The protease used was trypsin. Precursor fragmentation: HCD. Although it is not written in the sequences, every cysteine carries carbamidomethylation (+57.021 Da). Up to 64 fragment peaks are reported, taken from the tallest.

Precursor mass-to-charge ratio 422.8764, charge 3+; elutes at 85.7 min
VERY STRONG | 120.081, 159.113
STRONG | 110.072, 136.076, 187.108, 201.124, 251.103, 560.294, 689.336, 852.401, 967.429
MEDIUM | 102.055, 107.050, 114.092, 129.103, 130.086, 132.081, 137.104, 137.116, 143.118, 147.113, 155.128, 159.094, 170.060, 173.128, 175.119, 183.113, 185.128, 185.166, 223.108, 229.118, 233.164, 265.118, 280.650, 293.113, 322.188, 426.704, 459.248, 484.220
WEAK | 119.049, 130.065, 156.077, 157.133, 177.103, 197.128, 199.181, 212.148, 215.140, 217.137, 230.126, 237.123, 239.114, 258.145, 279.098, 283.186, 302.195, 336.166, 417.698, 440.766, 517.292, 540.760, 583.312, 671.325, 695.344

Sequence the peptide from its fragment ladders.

The precursor appears at m/z 422.8764 with charge 3+; its neutral mass is 1265.607 Da.

y ladder from the C-terminus, baseline water + proton = 19.018:
y1 175.119: +156.101 = R
y2 322.188: +147.069 = F
y3 459.248: +137.060 = H
y4 560.294: +101.046 = T
y5 689.336: +129.042 = perhaps E
y6 852.401: +163.065 = Y
y7 967.429: +115.028 = D
Remaining mass between the last y ion and MH+: 299.19 = an open gap

Combined: (299.19 Da)DY(129.042 Da)THFR. These steps give only the mass of each gap.

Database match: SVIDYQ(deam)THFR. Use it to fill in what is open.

299.19: SVI, 299.185 by calculation
129.042: Q(deam), 129.043 by calculation
The peptide's calculated mass is 1265.604 Da.

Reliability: 0.99
Peak identities: {"Imm-H": 110.072, "Imm-F": 120.081, "Imm-Y": 136.076, "a2": 159.113, "y1": 175.119, "b2": 187.108, "internal ID-28": 201.124, "internal ID": 229.118, "y3^2": 230.126, "internal TH": 239.114, "internal DY-28": 251.103, "internal YQ(deam)-28": 265.118, "internal DY": 279.098, "y4^2": 280.650, "internal YQ(deam)": 293.113, "y2": 322.188, "y5-18^2": 336.166, "y6-18^2": 417.698, "y6^2": 426.704, "y3": 459.248, "y7^2": 484.220, "y8^2": 540.760, "y4": 560.294, "y5-18": 671.325, "y5": 689.336, "y6": 852.401, "y7": 967.429}